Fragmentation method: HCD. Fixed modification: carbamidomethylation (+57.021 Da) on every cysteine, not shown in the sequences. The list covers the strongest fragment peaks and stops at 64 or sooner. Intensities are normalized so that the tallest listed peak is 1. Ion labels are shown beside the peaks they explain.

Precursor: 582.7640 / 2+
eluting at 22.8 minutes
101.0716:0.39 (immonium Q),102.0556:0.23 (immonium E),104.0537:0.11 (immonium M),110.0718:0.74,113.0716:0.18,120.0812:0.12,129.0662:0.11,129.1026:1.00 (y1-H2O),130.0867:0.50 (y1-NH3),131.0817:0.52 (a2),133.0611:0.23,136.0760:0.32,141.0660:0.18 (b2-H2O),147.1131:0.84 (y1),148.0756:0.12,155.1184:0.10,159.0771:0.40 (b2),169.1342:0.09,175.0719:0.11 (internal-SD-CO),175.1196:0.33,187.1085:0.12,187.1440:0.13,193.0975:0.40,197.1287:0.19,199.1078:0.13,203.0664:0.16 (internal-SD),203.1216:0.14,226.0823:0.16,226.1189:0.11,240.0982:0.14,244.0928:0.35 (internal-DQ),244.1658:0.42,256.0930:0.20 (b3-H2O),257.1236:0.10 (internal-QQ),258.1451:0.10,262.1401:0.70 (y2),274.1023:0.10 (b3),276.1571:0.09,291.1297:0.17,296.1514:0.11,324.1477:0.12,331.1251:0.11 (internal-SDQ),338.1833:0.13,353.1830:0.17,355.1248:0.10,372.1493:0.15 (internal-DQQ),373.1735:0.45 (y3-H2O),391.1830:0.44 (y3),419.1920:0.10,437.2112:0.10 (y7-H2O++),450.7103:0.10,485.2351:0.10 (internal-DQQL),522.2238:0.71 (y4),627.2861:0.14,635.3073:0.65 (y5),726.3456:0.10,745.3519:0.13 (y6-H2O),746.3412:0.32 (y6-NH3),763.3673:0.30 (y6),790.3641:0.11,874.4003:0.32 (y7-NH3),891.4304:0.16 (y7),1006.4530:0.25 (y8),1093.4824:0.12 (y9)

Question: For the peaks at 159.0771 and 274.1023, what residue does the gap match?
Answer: Taking the difference yields 115.0252, in agreement with aspartate (D), residue mass 115.0269.

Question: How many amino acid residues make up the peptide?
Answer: Length: 10 residues.

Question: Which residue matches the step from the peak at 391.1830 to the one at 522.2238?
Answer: The difference is 131.0408, which corresponds to methionine (M), residue mass 131.0405.

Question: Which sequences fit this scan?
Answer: ASDQQLMEDK
Certainty: 0.99
Competing matches: none

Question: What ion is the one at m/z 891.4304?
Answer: m/z 891.4304 is identified as y7, representing the last 7 residues (QQLMEDK), charge 1+.

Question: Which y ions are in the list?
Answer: y1, y2, y3, y4, y5, y6, y7, y8 and y9.